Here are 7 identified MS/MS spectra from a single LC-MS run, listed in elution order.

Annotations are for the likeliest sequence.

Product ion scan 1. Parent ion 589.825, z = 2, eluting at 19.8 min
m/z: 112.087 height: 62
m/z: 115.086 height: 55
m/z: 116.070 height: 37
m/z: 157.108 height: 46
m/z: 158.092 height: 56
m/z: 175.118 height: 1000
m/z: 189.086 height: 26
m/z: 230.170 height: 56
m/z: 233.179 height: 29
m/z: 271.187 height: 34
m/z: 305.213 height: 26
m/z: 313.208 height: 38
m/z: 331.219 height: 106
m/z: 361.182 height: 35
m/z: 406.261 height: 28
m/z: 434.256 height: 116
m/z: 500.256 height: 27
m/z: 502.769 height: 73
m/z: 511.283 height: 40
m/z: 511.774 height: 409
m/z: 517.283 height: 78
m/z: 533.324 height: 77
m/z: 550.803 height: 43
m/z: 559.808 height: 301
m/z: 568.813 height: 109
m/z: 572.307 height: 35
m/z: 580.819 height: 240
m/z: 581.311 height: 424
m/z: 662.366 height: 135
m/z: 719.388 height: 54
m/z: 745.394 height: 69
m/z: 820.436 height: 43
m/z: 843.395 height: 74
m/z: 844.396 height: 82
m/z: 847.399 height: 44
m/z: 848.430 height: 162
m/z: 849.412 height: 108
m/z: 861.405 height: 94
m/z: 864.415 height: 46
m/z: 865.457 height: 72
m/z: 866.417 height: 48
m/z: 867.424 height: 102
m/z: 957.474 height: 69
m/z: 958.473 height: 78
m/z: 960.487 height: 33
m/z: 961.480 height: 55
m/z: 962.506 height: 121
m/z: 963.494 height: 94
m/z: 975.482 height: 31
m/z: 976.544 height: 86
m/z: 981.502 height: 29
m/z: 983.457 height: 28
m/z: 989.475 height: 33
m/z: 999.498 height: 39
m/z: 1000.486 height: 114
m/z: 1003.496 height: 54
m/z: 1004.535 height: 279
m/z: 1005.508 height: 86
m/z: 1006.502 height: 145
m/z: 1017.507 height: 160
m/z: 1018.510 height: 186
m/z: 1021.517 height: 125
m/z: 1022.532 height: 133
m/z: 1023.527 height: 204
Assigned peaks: y1 at 175.118, y2 at 331.219, y4 at 517.283, y6 at 745.394, b1 at 434.256, b2 at 533.324, b3 at 662.366, b4 at 719.388, b5 at 848.430, b6 at 1004.535, b6++ at 502.769, y1-H2O at 157.108, y1-NH3 at 158.092, y2-H2O at 313.208, y4-NH3 at 500.256, a1 at 406.261, a5 at 820.436, prec-H2O++ at 580.819, prec-NH3++ at 581.311, imm R-NH3 at 112.087, intact tag at 305.213
Peptide call: (tmtpro)-EVEGERR
Probability: 98%
Calculated monoisotopic mass: 1177.6376 Da; Bond coverage: 6 of 6

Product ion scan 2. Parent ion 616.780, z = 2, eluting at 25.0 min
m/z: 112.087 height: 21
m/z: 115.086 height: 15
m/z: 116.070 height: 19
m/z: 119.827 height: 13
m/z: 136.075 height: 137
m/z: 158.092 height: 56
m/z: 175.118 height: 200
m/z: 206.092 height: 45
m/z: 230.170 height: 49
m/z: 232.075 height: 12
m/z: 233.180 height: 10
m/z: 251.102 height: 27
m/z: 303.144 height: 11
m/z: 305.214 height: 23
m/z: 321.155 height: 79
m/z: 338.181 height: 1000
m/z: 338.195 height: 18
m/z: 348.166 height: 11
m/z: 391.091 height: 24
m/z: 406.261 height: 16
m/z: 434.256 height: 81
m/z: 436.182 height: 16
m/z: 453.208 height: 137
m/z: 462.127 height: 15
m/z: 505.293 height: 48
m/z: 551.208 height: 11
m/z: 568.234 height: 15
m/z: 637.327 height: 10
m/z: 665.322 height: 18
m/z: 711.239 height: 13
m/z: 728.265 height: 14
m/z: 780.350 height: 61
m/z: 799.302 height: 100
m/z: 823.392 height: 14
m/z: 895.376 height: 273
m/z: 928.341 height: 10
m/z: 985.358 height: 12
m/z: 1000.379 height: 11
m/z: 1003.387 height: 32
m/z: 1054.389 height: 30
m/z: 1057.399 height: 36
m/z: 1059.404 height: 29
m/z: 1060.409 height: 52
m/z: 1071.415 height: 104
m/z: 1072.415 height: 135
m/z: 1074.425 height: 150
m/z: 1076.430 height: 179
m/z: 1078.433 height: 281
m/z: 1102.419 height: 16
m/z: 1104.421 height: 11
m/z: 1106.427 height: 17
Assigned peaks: y1 at 175.118, y2 at 338.181, y3 at 453.208, y4 at 568.234, y5 at 728.265, y6 at 799.302, b1 at 434.256, b2 at 505.293, b3 at 665.322, b4 at 780.350, b5 at 895.376, y1-NH3 at 158.092, y2-NH3 at 321.155, y3-NH3 at 436.182, y4-NH3 at 551.208, y5-NH3 at 711.239, a1 at 406.261, a3 at 637.327, int. AC(cam) at 232.075, int. C(cam)DD at 391.091, int. AC(cam)DD at 462.127, imm R-NH3 at 112.087, imm Y at 136.075, intact tag at 305.214
Peptide call: (tmtpro)-EAC(cam)DDYR
Probability: 99%
Calculated monoisotopic mass: 1231.5464 Da; Bond coverage: 6 of 6; Source protein: Matrix Gla protein (MGP, P08493); Residues: 71-77

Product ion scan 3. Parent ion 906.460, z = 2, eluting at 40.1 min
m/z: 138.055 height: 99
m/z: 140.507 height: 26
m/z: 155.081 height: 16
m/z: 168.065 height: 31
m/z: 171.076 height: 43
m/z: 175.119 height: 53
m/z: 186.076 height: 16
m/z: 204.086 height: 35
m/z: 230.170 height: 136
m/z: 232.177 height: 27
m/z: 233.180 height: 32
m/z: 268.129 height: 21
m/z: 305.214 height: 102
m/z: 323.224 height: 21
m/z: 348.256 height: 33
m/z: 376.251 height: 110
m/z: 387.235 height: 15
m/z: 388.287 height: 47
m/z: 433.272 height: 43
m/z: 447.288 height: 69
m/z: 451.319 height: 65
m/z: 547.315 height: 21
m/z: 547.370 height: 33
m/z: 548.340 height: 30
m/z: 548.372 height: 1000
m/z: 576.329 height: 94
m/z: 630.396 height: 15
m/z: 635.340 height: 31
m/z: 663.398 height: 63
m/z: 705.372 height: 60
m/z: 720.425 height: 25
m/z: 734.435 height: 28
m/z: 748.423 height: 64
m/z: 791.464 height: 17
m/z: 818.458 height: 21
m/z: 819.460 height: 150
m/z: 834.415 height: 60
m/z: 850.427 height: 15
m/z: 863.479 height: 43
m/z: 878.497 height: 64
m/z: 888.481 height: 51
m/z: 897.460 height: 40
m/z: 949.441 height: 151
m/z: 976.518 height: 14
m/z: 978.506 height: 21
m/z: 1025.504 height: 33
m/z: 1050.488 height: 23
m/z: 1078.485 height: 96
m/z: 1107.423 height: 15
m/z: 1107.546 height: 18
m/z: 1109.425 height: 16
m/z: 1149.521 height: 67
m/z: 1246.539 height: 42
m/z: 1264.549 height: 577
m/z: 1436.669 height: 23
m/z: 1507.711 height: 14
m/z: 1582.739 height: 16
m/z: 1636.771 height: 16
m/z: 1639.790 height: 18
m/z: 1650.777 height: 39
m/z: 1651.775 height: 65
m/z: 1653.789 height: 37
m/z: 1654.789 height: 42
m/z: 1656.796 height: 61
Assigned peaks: y1 at 451.319, y2 at 548.372, y3 at 663.398, y4 at 734.435, y5 at 863.479, y6 at 978.506, y7 at 1107.546, y10 at 1436.669, b1 at 376.251, b2 at 447.288, b3 at 576.329, b4 at 705.372, b5 at 834.415, b6 at 949.441, b7 at 1078.485, b8 at 1149.521, b9 at 1264.549, b9-H2O at 1246.539, a1 at 348.256, a3 at 548.340, a7 at 1050.488, prec-H2O++ at 897.460, intact tag at 305.214
Peptide call: (tmtpro)-AAEEEDEADPK(tmtpro)
Probability: 99%
Calculated monoisotopic mass: 1810.9082 Da; Bond coverage: 10 of 10; Source protein: Parathymosin (PTMS, P20962); Residues: 82-92

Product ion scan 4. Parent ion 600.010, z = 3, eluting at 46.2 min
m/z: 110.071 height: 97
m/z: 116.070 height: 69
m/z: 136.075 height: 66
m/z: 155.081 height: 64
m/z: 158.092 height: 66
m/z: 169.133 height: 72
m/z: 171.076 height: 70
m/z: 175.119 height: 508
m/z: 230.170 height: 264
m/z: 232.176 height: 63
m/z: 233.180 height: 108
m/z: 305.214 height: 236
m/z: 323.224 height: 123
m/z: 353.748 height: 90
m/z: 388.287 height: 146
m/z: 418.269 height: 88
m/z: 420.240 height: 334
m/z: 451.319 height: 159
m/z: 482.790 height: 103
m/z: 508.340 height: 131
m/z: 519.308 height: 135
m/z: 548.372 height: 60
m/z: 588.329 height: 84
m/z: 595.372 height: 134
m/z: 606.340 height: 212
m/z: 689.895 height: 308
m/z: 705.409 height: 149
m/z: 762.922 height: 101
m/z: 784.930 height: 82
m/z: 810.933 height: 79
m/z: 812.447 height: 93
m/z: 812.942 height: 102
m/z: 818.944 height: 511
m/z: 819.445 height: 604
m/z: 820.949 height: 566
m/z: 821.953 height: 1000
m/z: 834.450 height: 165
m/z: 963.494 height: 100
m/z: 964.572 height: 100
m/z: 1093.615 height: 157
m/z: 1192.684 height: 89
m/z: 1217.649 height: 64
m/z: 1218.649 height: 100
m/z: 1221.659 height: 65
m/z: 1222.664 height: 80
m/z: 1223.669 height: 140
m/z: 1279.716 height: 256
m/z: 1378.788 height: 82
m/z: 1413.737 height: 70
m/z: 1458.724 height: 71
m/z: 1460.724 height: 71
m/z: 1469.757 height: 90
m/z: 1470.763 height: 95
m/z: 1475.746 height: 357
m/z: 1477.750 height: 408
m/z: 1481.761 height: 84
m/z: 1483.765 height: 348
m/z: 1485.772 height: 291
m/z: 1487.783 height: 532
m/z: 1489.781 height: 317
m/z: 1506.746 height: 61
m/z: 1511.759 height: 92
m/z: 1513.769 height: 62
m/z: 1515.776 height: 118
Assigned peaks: y1 at 175.119, y3++ at 353.748, y4++ at 418.269, y5 at 964.572, y5++ at 482.790, y6 at 1093.615, y7 at 1192.684, y8 at 1279.716, y9 at 1378.788, y9++ at 689.895, b1 at 420.240, b2 at 519.308, b3 at 606.340, b4 at 705.409, b5 at 834.450, b6 at 963.494, b8++ at 762.922, y1-NH3 at 158.092, b3-H2O at 588.329, intact tag at 305.214
Peptide call: (tmtpro)-DVSVEEEK(tmtpro)VR
Probability: 99%
Calculated monoisotopic mass: 1797.0129 Da; Bond coverage: 9 of 9; Source protein: Cytochrome b-245 chaperone 1 (CYBC1, Q9BQA9); Residues: 109-118

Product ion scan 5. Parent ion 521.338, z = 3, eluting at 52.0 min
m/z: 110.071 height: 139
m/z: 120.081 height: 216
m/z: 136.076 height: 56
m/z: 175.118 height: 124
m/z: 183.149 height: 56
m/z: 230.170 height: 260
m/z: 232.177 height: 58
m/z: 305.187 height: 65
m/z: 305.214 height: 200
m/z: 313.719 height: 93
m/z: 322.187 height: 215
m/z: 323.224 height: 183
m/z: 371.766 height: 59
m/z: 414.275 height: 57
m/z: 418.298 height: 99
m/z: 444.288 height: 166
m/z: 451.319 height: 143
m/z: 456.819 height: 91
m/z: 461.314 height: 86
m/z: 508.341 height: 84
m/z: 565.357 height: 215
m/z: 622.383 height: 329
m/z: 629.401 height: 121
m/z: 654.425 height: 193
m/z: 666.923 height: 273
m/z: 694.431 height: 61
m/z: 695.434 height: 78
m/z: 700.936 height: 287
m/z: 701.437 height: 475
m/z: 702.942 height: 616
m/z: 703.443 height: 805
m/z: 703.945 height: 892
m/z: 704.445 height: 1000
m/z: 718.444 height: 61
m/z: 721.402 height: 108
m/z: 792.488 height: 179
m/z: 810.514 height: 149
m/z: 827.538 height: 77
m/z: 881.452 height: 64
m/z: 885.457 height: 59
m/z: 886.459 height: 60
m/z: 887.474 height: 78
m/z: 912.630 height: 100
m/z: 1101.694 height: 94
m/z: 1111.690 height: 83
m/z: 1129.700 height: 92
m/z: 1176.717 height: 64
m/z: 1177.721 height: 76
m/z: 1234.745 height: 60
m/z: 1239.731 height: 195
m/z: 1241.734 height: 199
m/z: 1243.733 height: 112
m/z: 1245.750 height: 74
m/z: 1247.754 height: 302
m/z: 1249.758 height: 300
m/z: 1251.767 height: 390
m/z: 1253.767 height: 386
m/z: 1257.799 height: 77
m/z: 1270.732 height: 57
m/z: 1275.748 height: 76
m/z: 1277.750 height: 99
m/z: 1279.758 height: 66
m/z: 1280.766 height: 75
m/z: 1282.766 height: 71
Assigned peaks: y1 at 451.319, y2 at 508.341, y3 at 565.357, y4 at 622.383, y6 at 792.488, y9 at 1101.694, b1 at 461.314, b5 at 827.538, b5++ at 414.275, b9 at 1111.690, y5-NH3 at 718.444, b3-NH3 at 654.425, b5-NH3 at 810.514, intact tag at 305.214
Peptide call: (tmtpro)-RPIVGLGGGK(tmtpro)
Probability: 90%
Calculated monoisotopic mass: 1560.9961 Da; Bond coverage: 7 of 9; Source protein: Four and a half LIM domains protein 3 (FHL3, Q13643); Residues: 226-235

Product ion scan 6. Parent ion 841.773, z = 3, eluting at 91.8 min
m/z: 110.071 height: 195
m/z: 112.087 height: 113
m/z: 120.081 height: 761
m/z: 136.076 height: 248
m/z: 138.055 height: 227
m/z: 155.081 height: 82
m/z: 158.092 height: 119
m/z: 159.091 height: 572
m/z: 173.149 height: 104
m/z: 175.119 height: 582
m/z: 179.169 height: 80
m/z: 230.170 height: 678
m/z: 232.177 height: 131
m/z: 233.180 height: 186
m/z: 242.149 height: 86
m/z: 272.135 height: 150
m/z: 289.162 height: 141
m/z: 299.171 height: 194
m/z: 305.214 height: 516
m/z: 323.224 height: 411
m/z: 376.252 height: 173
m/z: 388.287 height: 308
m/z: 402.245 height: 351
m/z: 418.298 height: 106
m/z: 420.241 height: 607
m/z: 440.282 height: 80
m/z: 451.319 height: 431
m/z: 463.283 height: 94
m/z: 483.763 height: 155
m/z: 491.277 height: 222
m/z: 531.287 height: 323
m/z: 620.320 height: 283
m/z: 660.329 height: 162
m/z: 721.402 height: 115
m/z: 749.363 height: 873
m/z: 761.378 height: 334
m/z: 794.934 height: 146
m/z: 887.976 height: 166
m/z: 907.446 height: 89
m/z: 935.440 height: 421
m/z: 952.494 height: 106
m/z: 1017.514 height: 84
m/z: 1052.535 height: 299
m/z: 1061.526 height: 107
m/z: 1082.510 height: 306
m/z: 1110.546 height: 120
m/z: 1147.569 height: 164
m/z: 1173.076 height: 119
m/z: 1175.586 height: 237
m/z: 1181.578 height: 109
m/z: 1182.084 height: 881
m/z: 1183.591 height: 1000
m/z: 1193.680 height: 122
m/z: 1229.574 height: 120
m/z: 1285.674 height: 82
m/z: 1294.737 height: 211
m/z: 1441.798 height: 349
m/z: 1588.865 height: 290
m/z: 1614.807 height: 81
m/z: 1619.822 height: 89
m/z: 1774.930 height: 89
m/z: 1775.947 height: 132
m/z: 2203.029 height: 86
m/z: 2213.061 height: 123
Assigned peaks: y1 at 175.119, y2 at 289.162, y3 at 402.245, y4 at 531.287, y5 at 660.329, y6 at 761.378, y7 at 1193.680, y8 at 1294.737, y9 at 1441.798, y9++ at 721.402, y10 at 1588.865, y10++ at 794.934, y11 at 1774.930, y11++ at 887.976, y12++ at 952.494, y14++ at 1052.535, b1 at 420.241, b2 at 491.277, b3 at 620.320, b4 at 749.363, b5 at 935.440, b6 at 1082.510, b7 at 1229.574, b12++ at 1061.526, y1-NH3 at 158.092, y2-NH3 at 272.135, a2 at 463.283, a5 at 907.446, imm R-NH3 at 112.087, imm F at 120.081, imm W at 159.091, intact tag at 305.214, y11 M+1 at 1775.947
Peptide call: (tmtpro)-DAEEWFFTK(tmtpro)TEELNR
Probability: 99%
Calculated monoisotopic mass: 2522.2938 Da; Bond coverage: 14 of 14; Source protein: Keratin, type I cytoskeletal 14 (KRT14, P02533); Residues: 301-315

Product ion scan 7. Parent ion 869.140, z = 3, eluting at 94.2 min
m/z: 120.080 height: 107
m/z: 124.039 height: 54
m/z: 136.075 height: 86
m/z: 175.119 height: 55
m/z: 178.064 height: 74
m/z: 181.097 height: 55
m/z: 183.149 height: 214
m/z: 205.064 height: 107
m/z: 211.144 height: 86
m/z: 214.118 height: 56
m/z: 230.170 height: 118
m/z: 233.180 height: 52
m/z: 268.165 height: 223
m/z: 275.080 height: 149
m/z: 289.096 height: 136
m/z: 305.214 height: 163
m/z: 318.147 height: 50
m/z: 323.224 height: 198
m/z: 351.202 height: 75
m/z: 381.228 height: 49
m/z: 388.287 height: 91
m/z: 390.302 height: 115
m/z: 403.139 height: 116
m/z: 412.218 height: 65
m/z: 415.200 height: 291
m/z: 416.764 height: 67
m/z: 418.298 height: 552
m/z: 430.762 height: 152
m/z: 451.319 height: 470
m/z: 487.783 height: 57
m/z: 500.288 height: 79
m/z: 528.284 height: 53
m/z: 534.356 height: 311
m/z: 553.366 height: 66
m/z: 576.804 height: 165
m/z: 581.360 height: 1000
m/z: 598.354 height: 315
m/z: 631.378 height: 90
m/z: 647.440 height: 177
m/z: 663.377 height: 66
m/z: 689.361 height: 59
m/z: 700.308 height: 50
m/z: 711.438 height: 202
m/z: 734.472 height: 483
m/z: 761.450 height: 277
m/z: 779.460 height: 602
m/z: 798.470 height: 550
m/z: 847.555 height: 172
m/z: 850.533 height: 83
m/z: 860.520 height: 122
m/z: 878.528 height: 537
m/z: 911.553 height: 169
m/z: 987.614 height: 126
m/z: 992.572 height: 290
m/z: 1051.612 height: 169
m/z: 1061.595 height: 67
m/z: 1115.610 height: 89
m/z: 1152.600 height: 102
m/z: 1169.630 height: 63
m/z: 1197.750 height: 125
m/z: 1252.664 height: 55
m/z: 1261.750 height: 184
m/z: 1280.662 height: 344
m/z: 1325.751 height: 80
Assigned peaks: y1 at 451.319, y2 at 598.354, y3 at 711.438, y4 at 798.470, y5 at 911.553, y7 at 1115.610, y9 at 1325.751, y9++ at 663.377, b1 at 418.298, b2 at 581.360, b4 at 779.460, b5 at 878.528, b6 at 992.572, b7 at 1152.600, b8 at 1280.662, y2-CH4SO at 534.356, y3-CH4SO at 647.440, y4-CH4SO at 734.472, y5-CH4SO at 847.555, y7-CH4SO at 1051.612, y9-CH4SO at 1261.750, y9-CH4SO++ at 631.378, b4-H2O at 761.450, b5-H2O at 860.520, a1 at 390.302, a2 at 553.366, a5 at 850.533, a8 at 1252.664, int. PL-CO at 183.149, int. GM(ox) at 205.064, int. PL at 211.144, int. VN at 214.118, int. PLG at 268.165, int. NC(cam) at 275.080, int. C(cam)Q at 289.096, int. LGM(ox) at 318.147, int. NC(cam)Q at 403.139, int. PTVN at 412.218, int. PLGM(ox) at 415.200, int. PLGM(ox)I at 528.284, int. PTVNC(cam)Q at 700.308, imm Y at 136.075, intact tag at 305.214
Peptide call: (tmtpro)-IYPTVNC(cam)QPLGM(ox)ISLM(ox)K(tmtpro)
Probability: 99%
Calculated monoisotopic mass: 2604.3975 Da; Bond coverage: 13 of 16; Source protein: Kininogen-1 (KNG1, P01042); Residues: 364-380

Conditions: The sample was taken from Homo sapiens. The digestion used trypsin. Note that the data were acquired on Orbitrap Exploris 480 with HCD fragmentation.